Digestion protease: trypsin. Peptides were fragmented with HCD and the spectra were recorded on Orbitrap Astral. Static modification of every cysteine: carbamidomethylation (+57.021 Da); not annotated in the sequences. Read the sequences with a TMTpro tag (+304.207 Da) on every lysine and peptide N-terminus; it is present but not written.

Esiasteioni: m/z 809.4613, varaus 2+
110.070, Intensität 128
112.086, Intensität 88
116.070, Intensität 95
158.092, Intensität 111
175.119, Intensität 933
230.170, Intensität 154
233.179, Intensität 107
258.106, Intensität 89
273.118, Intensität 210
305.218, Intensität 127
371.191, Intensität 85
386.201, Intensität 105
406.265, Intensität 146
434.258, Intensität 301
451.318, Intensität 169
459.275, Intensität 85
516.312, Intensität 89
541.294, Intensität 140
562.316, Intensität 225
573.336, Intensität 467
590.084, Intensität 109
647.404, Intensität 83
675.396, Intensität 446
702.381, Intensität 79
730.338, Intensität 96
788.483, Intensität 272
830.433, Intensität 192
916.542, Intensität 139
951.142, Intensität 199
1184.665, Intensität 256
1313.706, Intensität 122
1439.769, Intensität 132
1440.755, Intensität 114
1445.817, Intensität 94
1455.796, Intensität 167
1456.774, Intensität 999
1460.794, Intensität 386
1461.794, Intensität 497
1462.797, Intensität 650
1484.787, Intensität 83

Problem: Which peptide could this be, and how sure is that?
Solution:
#1 EQLIQEGLLDR | confident

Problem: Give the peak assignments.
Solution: 175.119 -> y1; 573.336 -> y5; 675.396 -> b3; 434.258 -> b1; 788.483 -> b4; 1184.665 -> y10; 562.316 -> b2; 273.118 -> y2-NH3; 830.433 -> y7; 406.265 -> a1; 916.542 -> b5; 158.092 -> y1-NH3; 386.201 -> y3-NH3; 516.312 -> y4; 258.106 -> int. QE; 112.086 -> Imm-R-NH3; 371.191 -> int. IQE; 647.404 -> a3; 702.381 -> y6